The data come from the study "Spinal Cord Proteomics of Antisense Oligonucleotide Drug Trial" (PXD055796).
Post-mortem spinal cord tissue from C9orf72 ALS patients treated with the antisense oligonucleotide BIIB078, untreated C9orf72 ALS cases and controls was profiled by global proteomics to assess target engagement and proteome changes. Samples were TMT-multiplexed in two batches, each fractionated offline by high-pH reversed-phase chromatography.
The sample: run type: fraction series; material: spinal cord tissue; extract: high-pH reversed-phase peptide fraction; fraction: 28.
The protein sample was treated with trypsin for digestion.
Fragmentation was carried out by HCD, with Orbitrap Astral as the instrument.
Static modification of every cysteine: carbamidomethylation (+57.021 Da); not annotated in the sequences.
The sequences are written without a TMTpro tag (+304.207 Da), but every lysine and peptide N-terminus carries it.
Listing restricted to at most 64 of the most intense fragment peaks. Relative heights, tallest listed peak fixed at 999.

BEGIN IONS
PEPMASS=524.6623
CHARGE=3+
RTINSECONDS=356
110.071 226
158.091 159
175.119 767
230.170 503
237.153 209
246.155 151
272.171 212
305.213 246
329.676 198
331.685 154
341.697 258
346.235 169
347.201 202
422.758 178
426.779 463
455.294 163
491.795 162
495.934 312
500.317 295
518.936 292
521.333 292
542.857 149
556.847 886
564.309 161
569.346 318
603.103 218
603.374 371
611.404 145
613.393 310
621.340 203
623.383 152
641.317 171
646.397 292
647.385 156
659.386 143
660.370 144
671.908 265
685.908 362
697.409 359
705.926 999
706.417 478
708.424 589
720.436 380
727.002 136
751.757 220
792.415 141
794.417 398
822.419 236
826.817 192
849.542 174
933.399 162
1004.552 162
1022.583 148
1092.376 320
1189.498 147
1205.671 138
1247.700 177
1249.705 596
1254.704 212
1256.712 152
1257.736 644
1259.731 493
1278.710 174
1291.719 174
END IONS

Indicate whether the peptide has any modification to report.
No, nothing to report.

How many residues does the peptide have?
8 amino acid residues.

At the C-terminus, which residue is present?
R (arginine).

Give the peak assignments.
y1 +R = 175.119, y2 +A = 246.155, y3 +T = 347.201, y6 +FLL = 720.436, b2++ +KD = 426.779, b3++ +F = 500.317, b4++ +L = 556.847, b5++ +L = 613.393, y1-NH3 = 158.091, b3-NH3++ = 491.795, tag ion = 305.213

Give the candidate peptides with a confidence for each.
- KDFLLTAR - firm

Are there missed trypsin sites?
Uncut after K1; total 1.